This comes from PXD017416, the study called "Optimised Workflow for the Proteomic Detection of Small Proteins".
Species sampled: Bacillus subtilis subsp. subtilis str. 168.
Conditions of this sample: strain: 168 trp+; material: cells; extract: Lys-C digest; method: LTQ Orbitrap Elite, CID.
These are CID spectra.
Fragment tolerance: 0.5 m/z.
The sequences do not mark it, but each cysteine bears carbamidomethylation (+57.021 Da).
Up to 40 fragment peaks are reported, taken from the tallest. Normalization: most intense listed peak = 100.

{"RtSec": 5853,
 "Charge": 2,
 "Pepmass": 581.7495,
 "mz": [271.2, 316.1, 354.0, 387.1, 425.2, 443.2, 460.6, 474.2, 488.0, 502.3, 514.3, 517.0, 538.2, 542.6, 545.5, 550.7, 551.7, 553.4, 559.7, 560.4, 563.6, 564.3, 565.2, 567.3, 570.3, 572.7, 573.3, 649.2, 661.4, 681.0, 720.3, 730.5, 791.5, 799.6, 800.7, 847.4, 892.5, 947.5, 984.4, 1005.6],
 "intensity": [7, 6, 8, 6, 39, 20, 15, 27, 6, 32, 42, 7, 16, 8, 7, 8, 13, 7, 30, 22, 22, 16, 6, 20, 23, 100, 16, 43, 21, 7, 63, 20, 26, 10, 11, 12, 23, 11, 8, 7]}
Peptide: [+43.0058]-NLTAAFDAHC
How sure: very likely
Elemental formula: C48H71N15O17S
Theoretical neutral mass: 1161.4873 Da
Mass error: -2.5 ppm
Bonds covered: 9 of 9
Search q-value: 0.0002
Protein: Bacilliredoxin BrxA (brxA, P54170)
Position in protein: 135-144
Organism: Bacillus subtilis
Observed mass: 1161.484 Da
Order not fixed by the main ion series: none
Peak annotations: b2 at 271.2; y2 at 316.1; y3 at 387.1; b4-H2O at 425.2; b4 at 443.2; y4 at 502.3; b5 at 514.3; prec-H2O 2+ at 572.7; y5 at 649.2; b6 at 661.4; y6 at 720.3; y7 at 791.5; b8 at 847.4; y8 at 892.5; b9 at 984.4; y9 at 1005.6